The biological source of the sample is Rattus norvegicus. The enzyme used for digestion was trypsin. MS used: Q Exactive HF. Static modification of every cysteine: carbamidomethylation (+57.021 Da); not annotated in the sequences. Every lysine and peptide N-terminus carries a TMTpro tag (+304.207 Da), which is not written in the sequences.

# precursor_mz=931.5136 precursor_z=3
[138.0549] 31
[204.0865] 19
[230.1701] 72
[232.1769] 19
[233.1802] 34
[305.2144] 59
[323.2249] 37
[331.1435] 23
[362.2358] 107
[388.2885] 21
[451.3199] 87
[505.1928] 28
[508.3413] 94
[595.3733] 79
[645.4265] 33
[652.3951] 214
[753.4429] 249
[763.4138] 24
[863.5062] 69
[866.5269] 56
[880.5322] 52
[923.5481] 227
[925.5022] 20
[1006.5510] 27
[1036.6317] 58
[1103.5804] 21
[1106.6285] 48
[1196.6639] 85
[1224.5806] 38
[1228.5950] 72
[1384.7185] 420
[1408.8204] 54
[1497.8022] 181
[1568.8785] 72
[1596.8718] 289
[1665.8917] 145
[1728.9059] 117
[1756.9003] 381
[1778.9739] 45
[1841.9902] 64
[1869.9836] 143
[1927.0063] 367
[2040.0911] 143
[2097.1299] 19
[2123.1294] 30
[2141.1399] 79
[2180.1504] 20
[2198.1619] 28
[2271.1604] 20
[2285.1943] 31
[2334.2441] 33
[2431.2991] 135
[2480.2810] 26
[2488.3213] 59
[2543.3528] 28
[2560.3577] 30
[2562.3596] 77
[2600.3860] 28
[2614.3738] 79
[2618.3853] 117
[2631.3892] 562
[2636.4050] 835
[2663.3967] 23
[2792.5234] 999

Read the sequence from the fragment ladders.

Neutral mass 2791.519 Da (precursor m/z 931.5136, 3+).

Reading the y ions from the C-terminus, with water plus a proton (19.018) as the start:
y1 451.3199: +432.3021 = K(+304.21)
y2 508.3413: +57.0214 = G
y3 595.3733: +87.0320 = S
y4 652.3951: +57.0218 = G
y5 753.4429: +101.0478 = T
y6 866.5269: +113.0840 = L/I
y7 923.5481: +57.0212 = G
y8 1036.6317: +113.0836 = L/I
y9 1196.6639: +160.0322 = C(+57.02)
y11 1408.8204: +212.1565 = maybe L/I + V; order not shown
y? 2334.2441: +925.4237 = a gap that this step does not resolve
y? 2431.2991: +97.0550 = P
Step from the final y ion to the whole peptide (MH+): 361.23 = G with the terminal +304.21

From the N-terminus, the b series, with one proton (1.007) as its origin:
b1 362.2358: +361.2285 = G with the terminal +304.21
b? 880.5322: +518.2964 = a gap that this step does not resolve
b? 1106.6285: +226.0963 = maybe E + P; order not shown
b? 1384.7185: +278.0900 = maybe D + Y, or F + M, or M + M(+15.99); order not shown
b? 1497.8022: +113.0837 = L/I
b? 1596.8718: +99.0696 = V
b? 1756.9003: +160.0285 = C(+57.02)
b? 1869.9836: +113.0833 = L/I
b? 1927.0063: +57.0227 = G
b? 2040.0911: +113.0848 = L/I
b? 2141.1399: +101.0488 = T
b? 2198.1619: +57.0220 = G
b? 2285.1943: +87.0324 = S
Whole peptide (MH+, less water) minus the last b ion: 489.32 = maybe G + K(+304.21); order not shown

Given the precursor mass, the b ion at 880.5322 and the y ion at 2334.2441 break bonds that are 421.24 apart: a gap that this step does not resolve

Result: GP<gap 421.24><gap 226.0963><gap 278.0900>LVCLGLTGSGK, incomplete where a mass is shown. Any L could be I.

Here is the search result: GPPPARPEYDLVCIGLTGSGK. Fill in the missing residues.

The gap of 421.24 is PPAR, calculated 421.244.
The gap of 226.0963 is PE, calculated 226.095.
The gap of 278.0900 is YD, calculated 278.090.
The peptide's calculated mass is 2791.519 Da.

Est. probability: 0.99
Assigned peaks: 305.2144 -> tag ion; 331.1435 -> internal-CIG; 362.2358 -> b1; 451.3199 -> y1; 505.1928 -> internal-PEYD; 508.3413 -> y2; 595.3733 -> y3; 652.3951 -> y4; 753.4429 -> y5; 863.5062 -> b6-NH3; 866.5269 -> y6; 880.5322 -> b6; 923.5481 -> y7; 925.5022 -> prec-H2O³⁺; 1036.6317 -> y8; 1106.6285 -> b8; 1196.6639 -> y9; 1384.7185 -> b10; 1408.8204 -> y11; 1497.8022 -> b11; 1568.8785 -> a12; 1596.8718 -> b12; 1728.9059 -> a13; 1756.9003 -> b13; 1841.9902 -> a14; 1869.9836 -> b14; 1927.0063 -> b15; 2040.0911 -> b16; 2123.1294 -> b17-H2O; 2141.1399 -> b17; 2180.1504 -> b18-H2O; 2198.1619 -> b18; 2285.1943 -> b19; 2334.2441 -> y19; 2431.2991 -> y20; 2792.5234 -> prec